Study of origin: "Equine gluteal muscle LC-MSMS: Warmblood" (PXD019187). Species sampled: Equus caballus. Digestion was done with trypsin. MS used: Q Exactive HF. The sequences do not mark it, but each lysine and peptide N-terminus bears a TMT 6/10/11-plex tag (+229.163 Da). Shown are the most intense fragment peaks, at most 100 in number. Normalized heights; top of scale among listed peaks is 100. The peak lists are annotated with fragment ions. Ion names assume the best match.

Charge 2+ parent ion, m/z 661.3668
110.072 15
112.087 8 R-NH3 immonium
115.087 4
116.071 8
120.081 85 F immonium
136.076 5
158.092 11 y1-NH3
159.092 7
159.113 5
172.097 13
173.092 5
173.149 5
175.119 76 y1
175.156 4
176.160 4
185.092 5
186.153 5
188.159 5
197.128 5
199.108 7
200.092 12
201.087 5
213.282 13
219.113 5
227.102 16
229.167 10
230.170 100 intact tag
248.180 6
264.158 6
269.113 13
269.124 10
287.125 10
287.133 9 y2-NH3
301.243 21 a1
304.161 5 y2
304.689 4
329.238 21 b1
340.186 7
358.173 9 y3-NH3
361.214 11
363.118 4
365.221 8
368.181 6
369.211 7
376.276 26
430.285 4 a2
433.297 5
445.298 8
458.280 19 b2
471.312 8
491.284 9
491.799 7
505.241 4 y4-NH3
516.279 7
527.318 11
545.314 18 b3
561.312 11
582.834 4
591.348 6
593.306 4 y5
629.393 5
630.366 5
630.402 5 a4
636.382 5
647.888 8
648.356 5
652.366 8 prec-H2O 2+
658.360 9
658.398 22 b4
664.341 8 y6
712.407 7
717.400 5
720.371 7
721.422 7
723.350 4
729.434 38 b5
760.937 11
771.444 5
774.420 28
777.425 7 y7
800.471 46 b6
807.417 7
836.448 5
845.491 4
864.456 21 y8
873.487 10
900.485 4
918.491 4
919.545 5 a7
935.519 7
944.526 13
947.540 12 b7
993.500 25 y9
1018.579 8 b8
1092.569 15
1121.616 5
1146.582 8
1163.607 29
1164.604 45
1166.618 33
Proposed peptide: VESLAAFAER
How sure: 0.99
Chemical formula: C56[13C]4H97N14[15N]O18
Monoisotopic mass: 1320.7241 Da
Precursor error: -3.8 ppm
Intensity explained: 48%
Bonds covered: 9 of 9
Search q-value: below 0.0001
Residues the ladder does not order: none